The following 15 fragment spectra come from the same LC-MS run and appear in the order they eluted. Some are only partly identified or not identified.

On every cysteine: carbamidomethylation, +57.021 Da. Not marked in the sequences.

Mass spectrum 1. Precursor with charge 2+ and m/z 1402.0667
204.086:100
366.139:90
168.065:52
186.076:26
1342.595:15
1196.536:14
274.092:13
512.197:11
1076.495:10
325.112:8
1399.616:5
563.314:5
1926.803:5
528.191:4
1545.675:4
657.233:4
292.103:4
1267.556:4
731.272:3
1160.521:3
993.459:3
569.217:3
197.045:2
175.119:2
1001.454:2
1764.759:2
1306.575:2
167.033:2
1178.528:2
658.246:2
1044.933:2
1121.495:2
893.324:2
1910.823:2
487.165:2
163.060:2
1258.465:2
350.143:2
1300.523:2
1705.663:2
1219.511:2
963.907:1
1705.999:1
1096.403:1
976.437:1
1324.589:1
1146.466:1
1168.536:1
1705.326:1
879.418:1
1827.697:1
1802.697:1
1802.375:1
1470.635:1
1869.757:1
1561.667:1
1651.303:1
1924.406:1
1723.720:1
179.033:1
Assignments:
175.119 y1
563.314 y5
879.418 y8
168.065 HexNAc-2H2O
186.076 HexNAc-H2O
204.086 HexNAc
366.139 HexHexNAc
512.197 HexHexNAcFuc
528.191 Hex2HexNAc
993.459 Y0
1196.536 Y1
1342.595 Y1+Fuc
1399.616 Y2
1545.675 Y2+Fuc
1561.667 Y3
1723.720 Y4
Proposed peptide: NNSDISSTR plus an N-glycan near 1810 Da; its composition is open
Match confidence: very likely
Could also be: none close

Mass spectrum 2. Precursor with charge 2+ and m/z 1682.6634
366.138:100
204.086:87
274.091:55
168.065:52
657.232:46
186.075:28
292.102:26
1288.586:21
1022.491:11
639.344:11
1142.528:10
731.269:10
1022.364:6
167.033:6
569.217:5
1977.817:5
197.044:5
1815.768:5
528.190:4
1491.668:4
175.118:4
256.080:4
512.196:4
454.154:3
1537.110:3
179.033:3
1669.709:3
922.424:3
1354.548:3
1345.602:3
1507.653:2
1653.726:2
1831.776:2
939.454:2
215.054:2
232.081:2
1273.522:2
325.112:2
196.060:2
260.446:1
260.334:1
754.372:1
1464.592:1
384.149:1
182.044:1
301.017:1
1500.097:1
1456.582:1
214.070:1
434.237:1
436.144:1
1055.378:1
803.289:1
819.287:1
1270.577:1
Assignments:
175.118 y1
639.344 y5
754.372 y6
434.237 y3-NH3
384.149 b4-H2O
168.065 HexNAc-2H2O
186.075 HexNAc-H2O
204.086 HexNAc
274.091 NeuAc-H2O
292.102 NeuAc
366.138 HexHexNAc
512.196 HexHexNAcFuc
528.190 Hex2HexNAc
657.232 HexHexNAcNeuAc
939.454 Y0
1142.528 Y1
1288.586 Y1+Fuc
1345.602 Y2
1491.668 Y2+Fuc
1507.653 Y3
1669.709 Y4
1831.776 Y5
Proposed peptide: AN(+2424.87)DTSYIR
Match confidence: very likely
Could also be: none close
Theoretical neutral mass: 3363.3129 Da
Stretches of unproven order: A1-N2, T4-I7

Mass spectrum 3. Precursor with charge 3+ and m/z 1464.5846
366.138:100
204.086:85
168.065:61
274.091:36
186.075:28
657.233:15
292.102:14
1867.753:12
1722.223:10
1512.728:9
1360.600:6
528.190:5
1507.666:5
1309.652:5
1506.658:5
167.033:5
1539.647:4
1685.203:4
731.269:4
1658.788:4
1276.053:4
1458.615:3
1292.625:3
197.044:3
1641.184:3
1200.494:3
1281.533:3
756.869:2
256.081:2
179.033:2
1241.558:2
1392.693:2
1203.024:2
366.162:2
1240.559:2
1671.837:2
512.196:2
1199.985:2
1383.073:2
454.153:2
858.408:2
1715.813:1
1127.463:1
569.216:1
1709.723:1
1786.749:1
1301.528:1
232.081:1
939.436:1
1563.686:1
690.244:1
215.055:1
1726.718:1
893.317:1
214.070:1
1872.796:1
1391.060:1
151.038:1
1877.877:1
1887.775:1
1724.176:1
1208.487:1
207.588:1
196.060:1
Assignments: no ion series assigned
Proposed peptide: none found

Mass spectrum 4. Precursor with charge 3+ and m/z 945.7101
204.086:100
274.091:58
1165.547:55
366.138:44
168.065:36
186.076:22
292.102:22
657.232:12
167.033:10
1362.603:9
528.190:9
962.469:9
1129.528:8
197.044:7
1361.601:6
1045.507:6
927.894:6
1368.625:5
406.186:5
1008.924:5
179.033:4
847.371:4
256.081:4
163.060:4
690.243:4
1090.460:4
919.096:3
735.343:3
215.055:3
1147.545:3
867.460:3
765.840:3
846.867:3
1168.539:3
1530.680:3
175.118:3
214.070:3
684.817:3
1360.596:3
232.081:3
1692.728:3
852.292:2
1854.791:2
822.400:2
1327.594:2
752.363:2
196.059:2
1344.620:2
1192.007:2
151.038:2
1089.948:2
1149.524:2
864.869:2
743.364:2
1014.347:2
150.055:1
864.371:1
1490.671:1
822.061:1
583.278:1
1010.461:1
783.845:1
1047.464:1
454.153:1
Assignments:
175.118 y1
406.186 y3
735.343 y6
168.065 HexNAc-2H2O
186.076 HexNAc-H2O
204.086 HexNAc
274.091 NeuAc-H2O
292.102 NeuAc
366.138 HexHexNAc
528.190 Hex2HexNAc
583.278 Y1²⁺
657.232 HexHexNAcNeuAc
684.817 Y2²⁺
765.840 Y3²⁺
846.867 Y4²⁺
927.894 Y5²⁺
962.469 Y0
1165.547 Y1
1368.625 Y2
1530.680 Y3
1692.728 Y4
1854.791 Y5
847.371 Y4²⁺ 13C
Proposed peptide: N(+1872.65)ITLDCAR
Match confidence: very likely
Could also be: none close
Theoretical neutral mass: 2834.1156 Da
Stretches of unproven order: N1-I2, T3-D5, C6-A7

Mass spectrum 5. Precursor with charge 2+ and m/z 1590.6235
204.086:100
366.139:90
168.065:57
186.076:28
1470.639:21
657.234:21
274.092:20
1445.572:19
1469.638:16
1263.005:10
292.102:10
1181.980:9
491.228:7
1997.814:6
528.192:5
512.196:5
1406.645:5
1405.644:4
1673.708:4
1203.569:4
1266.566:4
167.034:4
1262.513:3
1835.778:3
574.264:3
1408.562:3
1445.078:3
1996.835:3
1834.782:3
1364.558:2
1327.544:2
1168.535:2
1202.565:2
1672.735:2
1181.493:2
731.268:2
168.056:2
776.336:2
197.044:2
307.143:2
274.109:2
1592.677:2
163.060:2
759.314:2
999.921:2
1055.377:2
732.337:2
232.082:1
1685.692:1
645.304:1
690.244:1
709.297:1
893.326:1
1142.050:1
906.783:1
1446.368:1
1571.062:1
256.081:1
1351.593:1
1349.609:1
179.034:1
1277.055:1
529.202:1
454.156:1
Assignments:
307.143 y2
491.228 y4
709.297 y6
776.336 b7
574.264 y5-CH4SO
645.304 y6-CH4SO
732.337 y7-CH4SO
759.314 b7-NH3
168.065 HexNAc-2H2O
186.076 HexNAc-H2O
204.086 HexNAc
274.092 NeuAc-H2O
292.102 NeuAc
366.139 HexHexNAc
528.192 Hex2HexNAc
657.234 HexHexNAcNeuAc
1266.566 Y0
1469.638 Y1
1672.735 Y2
1834.782 Y3
1996.835 Y4
1470.639 Y1 13C
1835.778 Y3 13C
Proposed peptide: LGNWSAM(+15.99)PSCK with an N-glycan of about 1914 Da, composition not settled
Match confidence: very likely
Could also be: none close

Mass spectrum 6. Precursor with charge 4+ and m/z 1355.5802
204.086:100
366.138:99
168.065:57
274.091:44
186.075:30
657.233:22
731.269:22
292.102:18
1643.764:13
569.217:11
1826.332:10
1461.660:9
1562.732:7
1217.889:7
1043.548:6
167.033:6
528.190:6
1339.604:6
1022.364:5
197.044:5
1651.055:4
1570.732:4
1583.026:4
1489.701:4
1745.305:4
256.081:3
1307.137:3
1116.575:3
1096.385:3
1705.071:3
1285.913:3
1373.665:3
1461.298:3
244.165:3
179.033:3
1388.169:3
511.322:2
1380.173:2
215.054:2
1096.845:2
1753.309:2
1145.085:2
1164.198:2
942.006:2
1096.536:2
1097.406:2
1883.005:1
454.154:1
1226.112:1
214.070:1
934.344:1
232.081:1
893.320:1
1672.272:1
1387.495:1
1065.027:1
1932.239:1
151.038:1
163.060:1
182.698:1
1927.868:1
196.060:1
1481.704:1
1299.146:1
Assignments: no ion series assigned
Proposed peptide: unidentified

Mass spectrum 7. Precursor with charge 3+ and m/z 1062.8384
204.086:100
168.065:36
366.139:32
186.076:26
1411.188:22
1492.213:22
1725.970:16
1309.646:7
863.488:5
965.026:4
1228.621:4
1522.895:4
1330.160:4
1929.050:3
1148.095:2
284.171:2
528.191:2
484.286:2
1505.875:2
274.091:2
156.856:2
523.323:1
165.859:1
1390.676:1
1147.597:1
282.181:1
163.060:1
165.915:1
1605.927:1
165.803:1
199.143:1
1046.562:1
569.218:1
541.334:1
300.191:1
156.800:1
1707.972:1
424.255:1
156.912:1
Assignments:
284.171 y2
484.286 y4
199.143 b2
300.191 b3
541.334 b6
282.181 b3-H2O
523.323 b6-H2O
168.065 HexNAc-2H2O
186.076 HexNAc-H2O
204.086 HexNAc
366.139 HexHexNAc
528.191 Hex2HexNAc
863.488 Y1²⁺
965.026 Y2²⁺
1522.895 Y0
1725.970 Y1
1929.050 Y2
Proposed peptide: VVTVAALGTN(+1663.61)ISIHK
Match confidence: very likely
Could also be: none close
Theoretical neutral mass: 3185.4960 Da
Stretches of unproven order: V4-A6, L7-I11, S12-I13, H14-K15

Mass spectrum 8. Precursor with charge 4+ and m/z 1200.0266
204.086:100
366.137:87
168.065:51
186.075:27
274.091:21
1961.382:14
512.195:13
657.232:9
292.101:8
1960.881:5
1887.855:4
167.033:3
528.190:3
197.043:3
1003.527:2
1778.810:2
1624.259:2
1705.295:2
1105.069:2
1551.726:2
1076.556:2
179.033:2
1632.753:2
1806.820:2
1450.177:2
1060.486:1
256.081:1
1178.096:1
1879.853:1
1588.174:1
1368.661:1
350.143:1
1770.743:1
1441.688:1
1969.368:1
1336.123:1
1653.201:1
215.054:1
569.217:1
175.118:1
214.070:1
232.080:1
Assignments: no ion series assigned
Proposed peptide: no reliable match

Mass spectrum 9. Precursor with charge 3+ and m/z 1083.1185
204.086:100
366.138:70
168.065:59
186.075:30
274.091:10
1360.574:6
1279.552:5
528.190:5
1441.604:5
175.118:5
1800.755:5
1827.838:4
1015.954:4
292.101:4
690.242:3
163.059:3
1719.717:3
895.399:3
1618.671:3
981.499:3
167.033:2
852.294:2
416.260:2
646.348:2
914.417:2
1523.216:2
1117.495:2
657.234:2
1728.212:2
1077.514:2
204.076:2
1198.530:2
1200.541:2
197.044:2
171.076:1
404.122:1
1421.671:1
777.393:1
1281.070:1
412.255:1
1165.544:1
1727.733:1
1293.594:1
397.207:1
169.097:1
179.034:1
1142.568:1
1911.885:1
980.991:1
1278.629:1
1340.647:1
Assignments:
175.118 y1
416.260 y3
646.348 y5
777.393 y6
1421.671 y12
168.065 HexNAc-2H2O
186.075 HexNAc-H2O
204.086 HexNAc
366.138 HexHexNAc
528.190 Hex2HexNAc
914.417 Y0²⁺
1015.954 Y1²⁺
1117.495 Y2²⁺
1198.530 Y3²⁺
1279.552 Y4²⁺
1360.574 Y5²⁺
1827.838 Y0
Proposed peptide: GTFTDCALANMTEQIR carrying about 1420 Da of N-glycan of unsettled composition
Match confidence: very likely
Could also be: none close

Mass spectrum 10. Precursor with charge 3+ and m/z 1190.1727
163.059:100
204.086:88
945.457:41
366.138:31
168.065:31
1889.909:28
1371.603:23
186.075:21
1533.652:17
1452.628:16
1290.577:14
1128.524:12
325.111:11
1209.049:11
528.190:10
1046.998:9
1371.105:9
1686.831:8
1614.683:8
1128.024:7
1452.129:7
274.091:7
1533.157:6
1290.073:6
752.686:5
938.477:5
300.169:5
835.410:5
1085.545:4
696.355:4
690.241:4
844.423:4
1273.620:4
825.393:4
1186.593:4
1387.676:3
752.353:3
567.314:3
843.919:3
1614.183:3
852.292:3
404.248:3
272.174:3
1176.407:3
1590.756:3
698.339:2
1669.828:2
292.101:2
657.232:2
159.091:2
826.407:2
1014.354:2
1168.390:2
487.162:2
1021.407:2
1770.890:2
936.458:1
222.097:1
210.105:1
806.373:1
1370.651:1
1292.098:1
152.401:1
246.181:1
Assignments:
246.181 y2
404.248 y4
567.314 y5
696.355 y6
825.393 y7
938.477 y8
1085.545 y9
1186.593 y10
1273.620 y11
1387.676 y12
300.169 b2
844.423 b7-H2O
272.174 a2
168.065 HexNAc-2H2O
186.075 HexNAc-H2O
204.086 HexNAc
274.091 NeuAc-H2O
292.101 NeuAc
366.138 HexHexNAc
528.190 Hex2HexNAc
657.232 HexHexNAcNeuAc
698.339 Y2³⁺
752.353 Y3³⁺
806.373 Y4³⁺
843.919 Y0²⁺
945.457 Y1²⁺
1046.998 Y2²⁺
1128.024 Y3²⁺
1209.049 Y4²⁺
1290.073 Y5²⁺
1686.831 Y0
1889.909 Y1
159.091 imm(W)
752.686 Y3³⁺ 13C
1128.524 Y3²⁺ 13C
1290.577 Y5²⁺ 13C
Proposed peptide: LWNSTFLEEYSAVK carrying about 1882 Da of N-glycan of unsettled composition
Match confidence: very likely
Could also be: none close

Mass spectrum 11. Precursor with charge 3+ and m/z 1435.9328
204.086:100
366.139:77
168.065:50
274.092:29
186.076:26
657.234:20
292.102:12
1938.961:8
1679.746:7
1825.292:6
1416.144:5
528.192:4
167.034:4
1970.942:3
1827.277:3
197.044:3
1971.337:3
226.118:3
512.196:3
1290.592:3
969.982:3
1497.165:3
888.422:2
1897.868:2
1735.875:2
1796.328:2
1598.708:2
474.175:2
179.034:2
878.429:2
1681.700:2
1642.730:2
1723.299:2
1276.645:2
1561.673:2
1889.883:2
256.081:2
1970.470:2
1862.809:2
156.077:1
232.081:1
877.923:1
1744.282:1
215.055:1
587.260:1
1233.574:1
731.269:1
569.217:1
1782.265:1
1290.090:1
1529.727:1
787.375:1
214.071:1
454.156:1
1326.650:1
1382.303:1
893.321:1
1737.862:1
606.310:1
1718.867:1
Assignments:
156.077 y1
474.175 y4
587.260 y5
787.375 y7
888.422 y8
1326.650 y12
168.065 HexNAc-2H2O
186.076 HexNAc-H2O
204.086 HexNAc
274.092 NeuAc-H2O
292.102 NeuAc
366.139 HexHexNAc
528.192 Hex2HexNAc
657.234 HexHexNAcNeuAc
969.982 Y1²⁺
1233.574 Y4²⁺
1735.875 Y0
1938.961 Y1
226.118 PQ internal
Proposed peptide: ALPQPQNVTSLLGCTH with an N-glycan of about 2570 Da, composition not settled
Match confidence: very likely
Could also be: none close

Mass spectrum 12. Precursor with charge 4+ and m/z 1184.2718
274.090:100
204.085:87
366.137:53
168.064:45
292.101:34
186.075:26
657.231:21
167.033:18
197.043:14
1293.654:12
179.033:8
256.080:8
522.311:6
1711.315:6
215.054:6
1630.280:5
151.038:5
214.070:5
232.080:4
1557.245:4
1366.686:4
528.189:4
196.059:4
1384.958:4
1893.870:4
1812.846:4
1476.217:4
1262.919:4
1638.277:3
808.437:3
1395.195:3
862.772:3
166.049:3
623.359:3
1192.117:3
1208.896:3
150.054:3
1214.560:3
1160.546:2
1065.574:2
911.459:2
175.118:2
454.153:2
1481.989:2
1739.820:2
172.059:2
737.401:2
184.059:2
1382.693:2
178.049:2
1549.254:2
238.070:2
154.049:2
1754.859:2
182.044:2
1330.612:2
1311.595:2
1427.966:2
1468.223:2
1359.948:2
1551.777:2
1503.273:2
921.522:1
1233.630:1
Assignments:
175.118 y1
522.311 y4
623.359 y5
737.401 y6
808.437 y7
921.522 y8
1065.574 y10
1551.777 y15
168.064 HexNAc-2H2O
186.075 HexNAc-H2O
204.085 HexNAc
274.090 NeuAc-H2O
292.101 NeuAc
366.137 HexHexNAc
528.189 Hex2HexNAc
657.231 HexHexNAcNeuAc
862.772 Y1³⁺
911.459 Y1+Fuc³⁺
1192.117 Y0²⁺
1293.654 Y1²⁺
1366.686 Y1+Fuc²⁺
1395.195 Y2²⁺
1468.223 Y2+Fuc²⁺
1476.217 Y3²⁺
1557.245 Y4²⁺
1638.277 Y5²⁺
Proposed peptide: LGLSFNSISAVDN(+2350.83)GSLANTPHLR
Match confidence: very likely
Could also be: none close
Theoretical neutral mass: 4733.0595 Da
Stretches of unproven order: L1-I8, S9-N13, G14-S15, P20-L22

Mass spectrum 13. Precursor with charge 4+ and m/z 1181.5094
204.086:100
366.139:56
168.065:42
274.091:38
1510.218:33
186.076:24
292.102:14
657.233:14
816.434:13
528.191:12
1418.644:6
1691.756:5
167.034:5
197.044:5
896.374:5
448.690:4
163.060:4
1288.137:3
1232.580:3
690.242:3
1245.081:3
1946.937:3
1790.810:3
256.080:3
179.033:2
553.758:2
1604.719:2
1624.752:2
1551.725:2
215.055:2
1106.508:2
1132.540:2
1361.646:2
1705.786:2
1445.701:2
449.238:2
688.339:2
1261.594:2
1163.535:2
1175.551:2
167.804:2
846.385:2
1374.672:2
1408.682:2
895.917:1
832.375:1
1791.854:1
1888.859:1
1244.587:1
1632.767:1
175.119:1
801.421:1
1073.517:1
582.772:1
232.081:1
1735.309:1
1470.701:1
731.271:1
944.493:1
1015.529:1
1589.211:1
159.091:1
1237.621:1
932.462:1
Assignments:
175.119 y1
688.339 y5
801.421 y6
932.462 y7
1132.540 y9
1261.594 y10
1374.672 y11
1445.701 y12
168.065 HexNAc-2H2O
186.076 HexNAc-H2O
204.086 HexNAc
274.091 NeuAc-H2O
292.102 NeuAc
366.139 HexHexNAc
528.191 Hex2HexNAc
657.233 HexHexNAcNeuAc
1288.137 Y1²⁺
1470.701 Y3²⁺
1551.725 Y4²⁺
1632.767 Y5²⁺
Proposed peptide: AQQLLAN(+2350.83)STALEEAMLQEQQR
Match confidence: very likely
Could also be: none close
Theoretical neutral mass: 4722.0105 Da
Stretches of unproven order: A1-T9, E13-A14, Q17-Q20

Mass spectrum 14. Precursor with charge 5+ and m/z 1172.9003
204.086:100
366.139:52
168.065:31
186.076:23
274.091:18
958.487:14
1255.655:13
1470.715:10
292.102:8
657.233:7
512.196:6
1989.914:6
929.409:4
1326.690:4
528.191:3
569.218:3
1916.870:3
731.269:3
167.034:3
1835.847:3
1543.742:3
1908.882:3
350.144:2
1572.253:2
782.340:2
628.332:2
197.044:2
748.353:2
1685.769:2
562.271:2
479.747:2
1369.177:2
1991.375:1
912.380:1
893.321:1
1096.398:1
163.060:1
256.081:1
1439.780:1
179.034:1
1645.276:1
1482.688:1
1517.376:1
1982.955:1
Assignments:
562.271 y5
748.353 y6
958.487 y8
479.747 y8²⁺
1255.655 y11
628.332 y11²⁺
1326.690 y12
1439.780 y13
782.340 b7
929.409 b8
1482.688 b14
912.380 b8-NH3
168.065 HexNAc-2H2O
186.076 HexNAc-H2O
204.086 HexNAc
274.091 NeuAc-H2O
292.102 NeuAc
366.139 HexHexNAc
512.196 HexHexNAcFuc
528.191 Hex2HexNAc
657.233 HexHexNAcNeuAc
1369.177 Y0²⁺
1470.715 Y1²⁺
1543.742 Y1+Fuc²⁺
1572.253 Y2²⁺
1645.276 Y2+Fuc²⁺
Proposed peptide: NPNNDQVFPN(+3122.12)GTLAPSIPIWGGSWR with an M+1 precursor
Match confidence: very likely
Could also be: none close
Theoretical neutral mass: 5858.4621 Da
Stretches of unproven order: N1-V7, P9-T12, P15-I17, P18-I19, G21-R25

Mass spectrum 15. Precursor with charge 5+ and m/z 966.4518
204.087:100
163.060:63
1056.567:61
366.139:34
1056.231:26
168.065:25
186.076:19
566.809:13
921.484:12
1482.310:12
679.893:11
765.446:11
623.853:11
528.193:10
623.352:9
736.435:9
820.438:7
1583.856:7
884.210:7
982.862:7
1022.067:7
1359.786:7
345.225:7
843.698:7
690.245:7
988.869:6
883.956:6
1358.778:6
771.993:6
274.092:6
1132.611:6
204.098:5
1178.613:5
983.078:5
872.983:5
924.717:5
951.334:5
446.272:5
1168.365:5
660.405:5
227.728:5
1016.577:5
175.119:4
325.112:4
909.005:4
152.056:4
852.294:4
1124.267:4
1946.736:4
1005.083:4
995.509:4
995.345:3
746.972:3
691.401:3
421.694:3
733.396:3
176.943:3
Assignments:
175.119 y1
345.225 y3
446.272 y4
660.405 y6
820.438 y7
921.484 y8
1132.611 b10
566.809 b10²⁺
623.352 b11²⁺
1358.778 b12
679.893 b12²⁺
736.435 b13²⁺
872.983 b16²⁺
1022.067 b19²⁺
168.065 HexNAc-2H2O
186.076 HexNAc-H2O
204.087 HexNAc
366.139 HexHexNAc
528.193 Hex2HexNAc
771.993 Y5⁵⁺
1056.231 Y1³⁺
1482.310 Y0²⁺
1583.856 Y1²⁺
623.853 b11²⁺ 13C
1056.567 Y1³⁺ 13C
1359.786 b12 13C
Proposed peptide: LSLHRPALEDLLLGSEAN(+1864.63)LTCTLTGLR
Match confidence: very likely
Could also be: none close
Theoretical neutral mass: 4827.2252 Da
Stretches of unproven order: L1-D10, G14-E16, A17-L19, T22-L23, G25-L26

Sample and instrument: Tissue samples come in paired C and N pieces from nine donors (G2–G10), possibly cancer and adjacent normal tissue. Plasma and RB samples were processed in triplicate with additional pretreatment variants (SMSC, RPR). Protease used: trypsin. MS2 fragmentation method: HCD.